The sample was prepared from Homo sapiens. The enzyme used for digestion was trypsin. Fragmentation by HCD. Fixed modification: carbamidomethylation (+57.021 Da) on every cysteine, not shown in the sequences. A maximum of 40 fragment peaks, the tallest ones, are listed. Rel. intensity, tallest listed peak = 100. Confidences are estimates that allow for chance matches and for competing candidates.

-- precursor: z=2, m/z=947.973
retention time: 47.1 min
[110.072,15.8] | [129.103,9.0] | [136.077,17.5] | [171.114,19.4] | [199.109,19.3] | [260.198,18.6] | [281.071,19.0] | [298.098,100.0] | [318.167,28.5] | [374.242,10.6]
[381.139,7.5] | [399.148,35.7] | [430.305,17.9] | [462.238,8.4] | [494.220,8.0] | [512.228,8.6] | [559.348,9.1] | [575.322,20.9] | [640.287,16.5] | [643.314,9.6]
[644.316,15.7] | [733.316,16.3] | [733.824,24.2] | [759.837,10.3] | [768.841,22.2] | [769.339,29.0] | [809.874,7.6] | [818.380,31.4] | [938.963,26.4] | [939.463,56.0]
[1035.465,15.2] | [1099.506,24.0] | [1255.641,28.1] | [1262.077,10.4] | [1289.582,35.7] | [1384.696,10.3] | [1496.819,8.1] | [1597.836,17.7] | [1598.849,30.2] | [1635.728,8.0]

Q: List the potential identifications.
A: CHTLQSMNNHLEAVLK
Assignment confidence: 99%

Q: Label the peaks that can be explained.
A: imm(H) 110.07 | y_1-H2O 129.10 | int. AV 171.11 | y_2 260.20 | b_2 298.10 | b_3-H2O 381.14 | b_3 399.15 | y_4 430.31 | b_4-H2O 494.22 | b_4 512.23 | y_5 559.35 | b_5 640.29 | b_12(2+) 733.32 | b_12(2+)+i 733.82 | b_13-H2O(2+) 759.84 | b_13(2+) 768.84 | b_13(2+)+i 769.34 | b_14-NH3(2+) 809.87 | b_14(2+) 818.38 | p-H2O(2+) 938.96 | p-NH3(2+) 939.46 | y_11 1255.64 | y_14 1597.84 | y_14+i 1598.85 | b_14 1635.73

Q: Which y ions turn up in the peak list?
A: y2, y4, y5, y11 and y14.

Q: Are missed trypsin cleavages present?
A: No, none.